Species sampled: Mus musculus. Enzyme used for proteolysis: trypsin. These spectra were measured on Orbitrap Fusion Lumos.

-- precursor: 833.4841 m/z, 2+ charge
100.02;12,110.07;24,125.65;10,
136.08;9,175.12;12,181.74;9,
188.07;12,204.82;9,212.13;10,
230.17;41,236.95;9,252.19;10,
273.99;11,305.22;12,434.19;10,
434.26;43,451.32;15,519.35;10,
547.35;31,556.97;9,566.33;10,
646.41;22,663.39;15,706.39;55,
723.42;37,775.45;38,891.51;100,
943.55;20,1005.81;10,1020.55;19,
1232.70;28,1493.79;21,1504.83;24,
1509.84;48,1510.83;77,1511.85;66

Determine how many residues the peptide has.
It has 13 residues.

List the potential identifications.
[TMTpro]-ELVEPAPPGPLSR [confident, 99%]

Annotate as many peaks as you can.
y9 = 891.51 | y7-NH3 = 706.39 | b1 = 434.26 | b4 = 775.45 | y7 = 723.42 | b2 = 547.35 | y12 = 1232.70 | b3 = 646.41 | b6 = 943.55 | y10 = 1020.55 | intact tag = 305.22 | y1 = 175.12 | a2 = 519.35

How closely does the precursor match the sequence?
Expected m/z 833.4784; deviation +6.9 ppm.